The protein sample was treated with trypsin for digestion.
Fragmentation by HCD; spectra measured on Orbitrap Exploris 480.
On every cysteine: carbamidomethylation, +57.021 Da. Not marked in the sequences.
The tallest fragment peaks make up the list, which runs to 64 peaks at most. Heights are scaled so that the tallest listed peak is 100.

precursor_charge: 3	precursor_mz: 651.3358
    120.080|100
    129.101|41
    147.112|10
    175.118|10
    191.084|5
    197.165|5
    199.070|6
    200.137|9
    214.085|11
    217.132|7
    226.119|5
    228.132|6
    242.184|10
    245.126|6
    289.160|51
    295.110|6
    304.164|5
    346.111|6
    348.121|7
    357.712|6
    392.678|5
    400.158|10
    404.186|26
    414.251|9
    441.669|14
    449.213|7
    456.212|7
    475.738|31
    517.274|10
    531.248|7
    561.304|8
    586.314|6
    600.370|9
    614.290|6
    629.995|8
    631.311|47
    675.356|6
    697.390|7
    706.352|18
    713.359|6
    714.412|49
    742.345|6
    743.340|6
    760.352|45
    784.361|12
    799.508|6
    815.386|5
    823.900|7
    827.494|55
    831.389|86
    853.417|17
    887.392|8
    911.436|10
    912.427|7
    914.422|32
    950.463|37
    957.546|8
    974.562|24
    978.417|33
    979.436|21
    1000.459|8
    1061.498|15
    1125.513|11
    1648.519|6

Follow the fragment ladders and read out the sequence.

The precursor ion at m/z 651.3358 carries charge 3+, so its neutral mass is 1950.986 Da.

Reading from the C-terminal end, the y series starts at water plus a proton (19.018):
y1 175.118: +156.100 = R
y2 289.160: +114.042 = N
y3 404.186: +115.026 = D
y4 517.274: +113.088 = L/I
y5 631.311: +114.037 = N
y6 760.352: +129.041 = E
y7 831.389: +71.037 = A
y8 978.417: +147.028 = M(+15.99)
Remaining mass between the last y ion and MH+: 973.58 = an unassigned stretch

b series from the N-terminal end, starting value H+ (1.007):
b2 242.184: +241.177 = perhaps K + L/I (order unknown)
b? 600.370: +358.186 = an unassigned stretch
b? 714.412: +114.042 = N
b? 827.494: +113.082 = L/I
b? 974.562: +147.068 = F

That gives {241.177}{358.186}NLFM[Oxidation]AENLDNR; these steps do not settle the rest. Any L could be I.

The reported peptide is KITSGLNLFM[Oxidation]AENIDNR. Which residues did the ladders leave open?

241.177 = KI (calculated 241.179)
358.186 = TSGL (calculated 358.185)
The whole peptide comes to 1950.983 Da, against 1950.986 measured.

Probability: 99%
Ion assignments:
120.080: F immonium
831.389: y7
827.494: b8
289.160: y2
714.412: b7
631.311: y5
760.352: y6
978.417: y8
914.422: y8-CH4SO
404.186: y3
974.562: b9
1061.498: y9-CH4SO
175.118: y1
517.274: y4
242.184: b2
414.251: b8 2+
200.137: internal LN-CO
600.370: b6
561.304: b10 2+
957.546: b9-NH3
629.995: parent-CH4SO 3+
348.121: internal M[Oxidation]AE
823.900: b15-NH3 2+
697.390: b7-NH3
742.345: y6-H2O
357.712: b7 2+
614.290: y5-NH3
295.110: internal FM[Oxidation]
228.132: internal LN